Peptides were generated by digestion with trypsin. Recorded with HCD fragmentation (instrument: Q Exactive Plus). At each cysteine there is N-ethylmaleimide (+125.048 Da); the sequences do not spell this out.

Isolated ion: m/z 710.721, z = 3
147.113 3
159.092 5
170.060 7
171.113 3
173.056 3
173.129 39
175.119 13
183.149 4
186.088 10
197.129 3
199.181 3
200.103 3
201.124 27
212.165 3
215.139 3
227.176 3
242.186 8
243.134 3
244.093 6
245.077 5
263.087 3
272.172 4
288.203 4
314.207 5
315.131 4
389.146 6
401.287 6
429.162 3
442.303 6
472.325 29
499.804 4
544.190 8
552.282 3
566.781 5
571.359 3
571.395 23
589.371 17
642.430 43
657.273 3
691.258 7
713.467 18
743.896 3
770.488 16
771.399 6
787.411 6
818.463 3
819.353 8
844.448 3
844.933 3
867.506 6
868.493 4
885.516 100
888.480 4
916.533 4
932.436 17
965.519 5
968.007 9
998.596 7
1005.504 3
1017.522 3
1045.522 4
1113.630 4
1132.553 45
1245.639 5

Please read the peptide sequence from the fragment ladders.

The neutral mass is 2129.141 Da for the 3+ precursor at m/z 710.721.

y series, C-terminal residue first, counted from water plus a proton (19.018):
y1 175.119: +156.101 = R
y2 288.203: +113.084 = L/I
y3 401.287: +113.084 = L/I
y4 472.325: +71.038 = A
y5 571.395: +99.070 = V
y6 642.430: +71.035 = A
y7 713.467: +71.037 = A
y8 770.488: +57.021 = G
y9 885.516: +115.028 = possibly D
y10 998.596: +113.080 = L/I
y11 1113.630: +115.034 = D
End of the y ladder to MH+: 1016.52 = a gap (residues unknown)

b series, read from the N-terminus, beginning at a proton (1.007):
b2 201.124: +200.117 = a mass that would fit L/I + S, or T + V
b3 314.207: +113.083 = L/I
b4 442.303: +128.096 = K
b5 589.371: +147.068 = F
b 888.480: +299.109 = a mass that would fit A + C(+125.05)
b 1017.522: +129.042 = E
b 1132.553: +115.031 = D
b 1245.639: +113.086 = L/I

These steps get as far as [gap 200.117]LKF[gap 299.109]EDL[gap 115.028]GAAVALLR, leaving the gaps open. L is written for L/I.

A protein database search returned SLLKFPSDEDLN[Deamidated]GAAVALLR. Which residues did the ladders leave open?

SL accounts for the 200.117 gap (calc. 200.116).
PSD accounts for the 299.109 gap (calc. 299.112).
N[Deamidated] accounts for the 115.028 gap (calc. 115.027).
The peptide's calculated mass is 2129.137 Da.

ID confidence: 99%
Assigned peaks:
- int. AV, 171.113
- int. N[Deamidated]G, 173.056
- a2+, 173.129
- y1+, 175.119
- int. LL-CO, 199.181
- int. GAA, 200.103
- b2+, 201.124
- int. LL, 227.176
- int. LK, 242.186
- int. N[Deamidated]GA, 244.093
- int. DE, 245.077
- y2+, 288.203
- b3+, 314.207
- int. N[Deamidated]GAA, 315.131
- y3+, 401.287
- int. PSDE, 429.162
- b4+, 442.303
- y4+, 472.325
- y10++, 499.804
- int. PSDED, 544.190
- b10++, 566.781
- b5-H2O+, 571.359
- y5+, 571.395
- b5+, 589.371
- y6+, 642.430
- int. PSDEDL, 657.273
- y7+, 713.467
- y8+, 770.488
- y15++, 771.399
- y16++, 844.933
- y9-NH3+, 868.493
- y9+, 885.516
- b8+, 888.480
- y18++, 965.519
- y10+, 998.596
- b9+, 1017.522
- y11+, 1113.630
- b10+, 1132.553
- b11+, 1245.639